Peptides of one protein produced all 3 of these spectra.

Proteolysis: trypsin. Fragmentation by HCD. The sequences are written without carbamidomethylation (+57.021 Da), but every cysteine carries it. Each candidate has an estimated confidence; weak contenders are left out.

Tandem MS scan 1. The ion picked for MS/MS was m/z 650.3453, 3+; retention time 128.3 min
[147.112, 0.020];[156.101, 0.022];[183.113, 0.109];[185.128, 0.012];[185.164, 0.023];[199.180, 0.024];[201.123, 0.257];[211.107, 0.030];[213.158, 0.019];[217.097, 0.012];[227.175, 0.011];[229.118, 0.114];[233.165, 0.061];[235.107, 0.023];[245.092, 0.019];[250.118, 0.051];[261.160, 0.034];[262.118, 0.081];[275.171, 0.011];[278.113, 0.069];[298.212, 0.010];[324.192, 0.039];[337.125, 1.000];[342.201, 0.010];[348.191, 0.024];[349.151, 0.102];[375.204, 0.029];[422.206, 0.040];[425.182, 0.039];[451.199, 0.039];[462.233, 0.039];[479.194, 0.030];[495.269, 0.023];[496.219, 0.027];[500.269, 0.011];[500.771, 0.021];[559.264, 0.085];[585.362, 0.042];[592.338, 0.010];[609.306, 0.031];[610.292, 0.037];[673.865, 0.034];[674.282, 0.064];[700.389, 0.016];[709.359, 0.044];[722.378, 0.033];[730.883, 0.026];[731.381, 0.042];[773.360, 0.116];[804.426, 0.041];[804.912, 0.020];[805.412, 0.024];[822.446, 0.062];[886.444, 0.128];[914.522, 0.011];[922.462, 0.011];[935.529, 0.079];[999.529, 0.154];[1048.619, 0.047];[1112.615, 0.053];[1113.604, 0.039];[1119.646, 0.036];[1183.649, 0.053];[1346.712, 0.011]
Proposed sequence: EVLFNYAILLVDHM(ox)QK
Estimated confidence: very high, 99%
Peaks accounted for: [(147.112, "y1"), (201.123, "a2"), (211.107, "b2-H2O"), (229.118, "b2"), (275.171, "y2"), (298.212, "int(AIL)"), (324.192, "b3-H2O"), (342.201, "b3"), (348.191, "int(YAI)"), (349.151, "int(NYA)"), (375.204, "int(LFN)"), (422.206, "y3"), (425.182, "int(FNY)"), (462.233, "int(NYAI)"), (495.269, "y4-CH4SO"), (496.219, "int(FNYA)"), (500.269, "y8 2+"), (559.264, "y4"), (610.292, "y5-CH4SO"), (673.865, "y11 2+"), (709.359, "y6-CH4SO"), (730.883, "y12 2+"), (731.381, "y12 2+ M+1"), (773.360, "y6"), (822.446, "y7-CH4SO"), (886.444, "y7"), (935.529, "y8-CH4SO"), (999.529, "y8"), (1048.619, "y9-CH4SO"), (1112.615, "y9"), (1119.646, "y10-CH4SO"), (1183.649, "y10"), (1346.712, "y11")]

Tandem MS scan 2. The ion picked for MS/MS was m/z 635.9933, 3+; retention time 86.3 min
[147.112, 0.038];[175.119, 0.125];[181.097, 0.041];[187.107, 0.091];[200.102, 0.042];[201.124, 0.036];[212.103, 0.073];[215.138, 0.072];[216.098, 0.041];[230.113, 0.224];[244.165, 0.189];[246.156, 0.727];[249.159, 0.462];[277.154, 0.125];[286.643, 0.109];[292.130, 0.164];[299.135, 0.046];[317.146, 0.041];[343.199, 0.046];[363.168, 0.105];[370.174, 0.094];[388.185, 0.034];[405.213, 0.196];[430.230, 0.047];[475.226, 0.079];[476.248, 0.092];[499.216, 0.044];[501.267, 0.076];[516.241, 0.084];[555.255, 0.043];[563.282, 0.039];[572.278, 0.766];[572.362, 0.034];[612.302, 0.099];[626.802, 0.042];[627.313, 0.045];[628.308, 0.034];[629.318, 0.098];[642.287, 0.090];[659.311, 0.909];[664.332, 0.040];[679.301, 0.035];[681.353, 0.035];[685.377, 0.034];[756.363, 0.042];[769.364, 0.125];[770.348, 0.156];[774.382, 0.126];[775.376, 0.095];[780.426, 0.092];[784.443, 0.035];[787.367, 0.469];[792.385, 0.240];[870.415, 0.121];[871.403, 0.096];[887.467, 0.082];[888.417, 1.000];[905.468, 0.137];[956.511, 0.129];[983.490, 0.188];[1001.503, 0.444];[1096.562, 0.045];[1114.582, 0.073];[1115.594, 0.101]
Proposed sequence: IYQASTQILTQSPNDAR
Estimated confidence: very high, 99%
Peaks accounted for: [(175.119, "y1"), (181.097, "y3 2+"), (200.102, "int(QA)"), (212.103, "int(PN)"), (215.138, "int(LT)"), (216.098, "int(QS)"), (230.113, "int(TQ)"), (246.156, "y2"), (249.159, "a2"), (277.154, "b2"), (286.643, "y5 2+"), (292.130, "int(YQ)"), (299.135, "int(SPN)"), (317.146, "int(STQ)"), (343.199, "int(TQI)"), (363.168, "int(YQA)"), (388.185, "b3-NH3"), (405.213, "b3"), (430.230, "int(STQI)"), (475.226, "y4"), (476.248, "b4"), (555.255, "y5-NH3"), (563.282, "b5"), (572.278, "y5"), (642.287, "y6-NH3"), (659.311, "y6"), (664.332, "b6"), (769.364, "y7-H2O"), (770.348, "y7-NH3"), (774.382, "b7-H2O"), (787.367, "y7"), (792.385, "b7"), (870.415, "y8-H2O"), (887.467, "b8-H2O"), (888.417, "y8"), (905.468, "b8"), (983.490, "y9-H2O"), (1001.503, "y9"), (1096.562, "y10-H2O"), (1114.582, "y10"), (1115.594, "y10 M+1")]

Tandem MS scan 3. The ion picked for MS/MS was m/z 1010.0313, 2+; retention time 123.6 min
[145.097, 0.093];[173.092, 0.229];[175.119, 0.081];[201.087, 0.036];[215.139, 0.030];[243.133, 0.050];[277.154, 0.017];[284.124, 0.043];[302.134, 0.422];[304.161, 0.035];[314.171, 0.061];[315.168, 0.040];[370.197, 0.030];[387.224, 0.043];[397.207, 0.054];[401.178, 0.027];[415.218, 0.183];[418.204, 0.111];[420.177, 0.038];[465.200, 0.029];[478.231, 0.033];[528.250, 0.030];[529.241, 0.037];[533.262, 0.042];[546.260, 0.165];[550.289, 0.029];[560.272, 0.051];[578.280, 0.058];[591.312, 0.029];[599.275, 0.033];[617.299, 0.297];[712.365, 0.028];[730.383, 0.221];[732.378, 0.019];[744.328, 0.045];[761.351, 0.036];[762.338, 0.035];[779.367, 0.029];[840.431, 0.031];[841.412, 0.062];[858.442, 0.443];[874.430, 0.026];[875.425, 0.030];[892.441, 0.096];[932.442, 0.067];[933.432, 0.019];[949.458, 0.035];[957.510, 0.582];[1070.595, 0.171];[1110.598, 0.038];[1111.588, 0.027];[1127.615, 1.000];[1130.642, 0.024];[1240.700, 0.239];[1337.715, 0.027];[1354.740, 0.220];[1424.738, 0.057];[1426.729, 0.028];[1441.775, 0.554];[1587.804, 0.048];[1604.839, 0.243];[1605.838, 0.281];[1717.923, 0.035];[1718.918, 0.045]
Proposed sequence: TAELYSNLGIVQLAQNER
Estimated confidence: very high, 99%
Peaks accounted for: [(145.097, "a2"), (173.092, "b2"), (175.119, "y1"), (201.087, "int(AE)"), (215.139, "int(EL-CO)"), (243.133, "int(EL)"), (277.154, "int(LY)"), (284.124, "b3-H2O"), (302.134, "b3"), (304.161, "y2"), (314.171, "int(AEL)"), (315.168, "int(SNL)"), (387.224, "a4"), (397.207, "b4-H2O"), (401.178, "y3-NH3"), (415.218, "b4"), (418.204, "y3"), (478.231, "int(LYSN)"), (528.250, "y4-H2O"), (529.241, "y4-NH3"), (546.260, "y4"), (550.289, "a5"), (560.272, "b5-H2O"), (578.280, "b5"), (617.299, "y5"), (730.383, "y6"), (761.351, "b7-H2O"), (840.431, "y7-H2O"), (841.412, "y7-NH3"), (858.442, "y7"), (874.430, "b8-H2O"), (892.441, "b8"), (932.442, "b9-NH3"), (949.458, "b9"), (957.510, "y8"), (1070.595, "y9"), (1110.598, "y10-NH3"), (1127.615, "y10"), (1240.700, "y11"), (1337.715, "y12-NH3"), (1354.740, "y12"), (1424.738, "y13-NH3"), (1441.775, "y13"), (1587.804, "y14-NH3"), (1604.839, "y14"), (1605.838, "y14 M+1"), (1717.923, "y15"), (1718.918, "y15 M+1")]

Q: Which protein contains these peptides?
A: Adventurous gliding motility protein T (B9G79_14340, A0A1Z3NB13, Bdellovibrio bacteriovorus).

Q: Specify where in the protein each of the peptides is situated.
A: IYQASTQILTQSPNDAR (78-94), TAELYSNLGIVQLAQNER (126-143), EVLFNYAILLVDHMQK (230-245).

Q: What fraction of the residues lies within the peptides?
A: Coverage by residue: 51 of 281 (18%).